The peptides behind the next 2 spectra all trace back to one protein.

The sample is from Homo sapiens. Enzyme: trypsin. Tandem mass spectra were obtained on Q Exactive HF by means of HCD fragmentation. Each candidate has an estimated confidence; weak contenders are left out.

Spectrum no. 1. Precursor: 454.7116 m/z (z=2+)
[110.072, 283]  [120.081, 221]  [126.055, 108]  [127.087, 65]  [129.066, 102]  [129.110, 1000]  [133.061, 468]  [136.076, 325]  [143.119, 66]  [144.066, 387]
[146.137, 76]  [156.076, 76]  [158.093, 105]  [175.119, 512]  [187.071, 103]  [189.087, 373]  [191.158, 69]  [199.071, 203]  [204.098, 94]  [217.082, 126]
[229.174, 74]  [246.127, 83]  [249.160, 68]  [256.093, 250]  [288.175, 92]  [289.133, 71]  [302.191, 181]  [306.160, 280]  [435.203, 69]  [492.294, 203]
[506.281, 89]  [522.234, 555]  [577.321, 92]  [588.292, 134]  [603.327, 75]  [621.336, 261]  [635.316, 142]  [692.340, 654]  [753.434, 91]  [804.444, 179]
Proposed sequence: DTGLSEMR (prob. 0.99)
What each peak is: 175.119 -> y1, 306.160 -> y2, 435.203 -> y3, 522.234 -> y4, 635.316 -> y5, 692.340 -> y6, 217.082 -> b2, 158.093 -> y1-NH3, 289.133 -> y2-NH3, 199.071 -> b2-H2O, 256.093 -> b3-H2O, 189.087 -> a2

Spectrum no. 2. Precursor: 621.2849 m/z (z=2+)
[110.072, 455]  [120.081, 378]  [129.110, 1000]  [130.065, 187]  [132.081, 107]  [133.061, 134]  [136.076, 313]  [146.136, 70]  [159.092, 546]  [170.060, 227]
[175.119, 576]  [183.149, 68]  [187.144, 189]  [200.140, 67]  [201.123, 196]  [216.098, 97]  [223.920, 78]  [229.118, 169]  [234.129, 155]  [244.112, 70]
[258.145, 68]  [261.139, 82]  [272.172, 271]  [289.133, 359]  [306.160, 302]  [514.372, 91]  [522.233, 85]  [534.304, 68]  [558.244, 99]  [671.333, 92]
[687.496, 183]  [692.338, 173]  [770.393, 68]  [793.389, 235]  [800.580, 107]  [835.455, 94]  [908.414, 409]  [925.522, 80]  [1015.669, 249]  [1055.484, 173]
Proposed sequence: WFDTGLSEMR (prob. 0.99)
What each peak is: 175.119 -> y1, 306.160 -> y2, 522.233 -> y4, 692.338 -> y6, 793.389 -> y7, 908.414 -> y8, 1055.484 -> y9, 289.133 -> y2-NH3, 258.145 -> internal GLS, 120.081 -> F immonium, 159.092 -> W immonium

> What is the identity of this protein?
Alpha-crystallin B chain (CRYAB, P02511).

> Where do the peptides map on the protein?
WFDTGLSEMR (60-69), DTGLSEMR (62-69).

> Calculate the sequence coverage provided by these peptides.
The peptides cover 10 of the 175 residues, i.e. 6%.